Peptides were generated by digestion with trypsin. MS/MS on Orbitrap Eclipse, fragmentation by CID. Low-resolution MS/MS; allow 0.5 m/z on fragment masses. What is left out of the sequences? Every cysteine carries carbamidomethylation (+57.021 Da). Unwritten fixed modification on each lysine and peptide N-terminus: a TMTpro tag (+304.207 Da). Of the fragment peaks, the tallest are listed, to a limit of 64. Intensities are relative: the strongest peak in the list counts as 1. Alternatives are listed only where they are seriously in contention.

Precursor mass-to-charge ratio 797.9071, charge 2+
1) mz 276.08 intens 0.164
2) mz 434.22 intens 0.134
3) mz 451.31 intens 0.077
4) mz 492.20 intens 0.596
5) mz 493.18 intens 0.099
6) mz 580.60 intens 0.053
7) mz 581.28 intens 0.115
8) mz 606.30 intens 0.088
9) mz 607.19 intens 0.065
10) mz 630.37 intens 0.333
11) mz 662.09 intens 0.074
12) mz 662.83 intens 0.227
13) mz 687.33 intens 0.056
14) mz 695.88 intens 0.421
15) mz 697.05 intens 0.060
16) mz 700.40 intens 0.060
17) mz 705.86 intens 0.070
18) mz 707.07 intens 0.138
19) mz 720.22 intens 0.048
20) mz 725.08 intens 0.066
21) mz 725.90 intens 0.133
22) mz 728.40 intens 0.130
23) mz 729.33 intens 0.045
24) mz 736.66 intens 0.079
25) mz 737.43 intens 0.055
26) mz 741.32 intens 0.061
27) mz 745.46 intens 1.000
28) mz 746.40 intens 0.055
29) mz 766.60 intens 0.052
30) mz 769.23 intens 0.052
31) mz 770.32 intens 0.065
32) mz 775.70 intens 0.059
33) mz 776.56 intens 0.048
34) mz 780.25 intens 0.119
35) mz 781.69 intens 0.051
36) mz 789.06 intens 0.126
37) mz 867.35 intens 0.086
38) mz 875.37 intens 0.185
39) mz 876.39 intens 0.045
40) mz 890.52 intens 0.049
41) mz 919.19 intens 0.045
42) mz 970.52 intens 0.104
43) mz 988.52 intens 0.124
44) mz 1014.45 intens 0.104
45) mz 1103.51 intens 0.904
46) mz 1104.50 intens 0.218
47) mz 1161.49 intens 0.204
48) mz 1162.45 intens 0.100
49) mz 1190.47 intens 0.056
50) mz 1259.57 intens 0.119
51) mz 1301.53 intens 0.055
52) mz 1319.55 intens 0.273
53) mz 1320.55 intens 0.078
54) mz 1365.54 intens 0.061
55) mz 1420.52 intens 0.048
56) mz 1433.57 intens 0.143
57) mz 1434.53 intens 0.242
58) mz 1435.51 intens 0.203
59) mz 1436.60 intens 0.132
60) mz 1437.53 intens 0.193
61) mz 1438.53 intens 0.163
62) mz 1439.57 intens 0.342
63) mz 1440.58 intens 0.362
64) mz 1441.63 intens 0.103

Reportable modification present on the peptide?
The answer is no.

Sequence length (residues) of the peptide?
Length: 10 residues.

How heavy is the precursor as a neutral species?
With 1.00728 as the proton mass, (m/z − 1.00728) × 2 = 1593.800 Da.

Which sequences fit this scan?
EFFFLDSETR
ID confidence: near certain
Also possible: none

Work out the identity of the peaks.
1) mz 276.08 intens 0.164 y2
2) mz 434.22 intens 0.134 b1
3) mz 451.31 intens 0.077 unknown
4) mz 492.20 intens 0.596 y4
5) mz 493.18 intens 0.099 y4+i
6) mz 580.60 intens 0.053 unknown
7) mz 581.28 intens 0.115 b2
8) mz 606.30 intens 0.088 unknown
9) mz 607.19 intens 0.065 unknown
10) mz 630.37 intens 0.333 unknown
11) mz 662.09 intens 0.074 unknown
12) mz 662.83 intens 0.227 unknown
13) mz 687.33 intens 0.056 unknown
14) mz 695.88 intens 0.421 unknown
15) mz 697.05 intens 0.060 unknown
16) mz 700.40 intens 0.060 a3
17) mz 705.86 intens 0.070 unknown
18) mz 707.07 intens 0.138 unknown
19) mz 720.22 intens 0.048 y6
20) mz 725.08 intens 0.066 unknown
21) mz 725.90 intens 0.133 unknown
22) mz 728.40 intens 0.130 b3
23) mz 729.33 intens 0.045 b3+i
24) mz 736.66 intens 0.079 unknown
25) mz 737.43 intens 0.055 unknown
26) mz 741.32 intens 0.061 unknown
27) mz 745.46 intens 1.000 unknown
28) mz 746.40 intens 0.055 unknown
29) mz 766.60 intens 0.052 unknown
30) mz 769.23 intens 0.052 unknown
31) mz 770.32 intens 0.065 unknown
32) mz 775.70 intens 0.059 unknown
33) mz 776.56 intens 0.048 unknown
34) mz 780.25 intens 0.119 unknown
35) mz 781.69 intens 0.051 unknown
36) mz 789.06 intens 0.126 p-H2O(2+)
37) mz 867.35 intens 0.086 y7
38) mz 875.37 intens 0.185 b4
39) mz 876.39 intens 0.045 b4+i
40) mz 890.52 intens 0.049 unknown
41) mz 919.19 intens 0.045 unknown
42) mz 970.52 intens 0.104 b5-H2O
43) mz 988.52 intens 0.124 b5
44) mz 1014.45 intens 0.104 y8
45) mz 1103.51 intens 0.904 b6
46) mz 1104.50 intens 0.218 b6+i
47) mz 1161.49 intens 0.204 y9
48) mz 1162.45 intens 0.100 y9+i
49) mz 1190.47 intens 0.056 b7
50) mz 1259.57 intens 0.119 unknown
51) mz 1301.53 intens 0.055 b8-H2O
52) mz 1319.55 intens 0.273 b8
53) mz 1320.55 intens 0.078 b8+i
54) mz 1365.54 intens 0.061 unknown
55) mz 1420.52 intens 0.048 b9
56) mz 1433.57 intens 0.143 unknown
57) mz 1434.53 intens 0.242 unknown
58) mz 1435.51 intens 0.203 unknown
59) mz 1436.60 intens 0.132 unknown
60) mz 1437.53 intens 0.193 unknown
61) mz 1438.53 intens 0.163 unknown
62) mz 1439.57 intens 0.342 unknown
63) mz 1440.58 intens 0.362 unknown
64) mz 1441.63 intens 0.103 unknown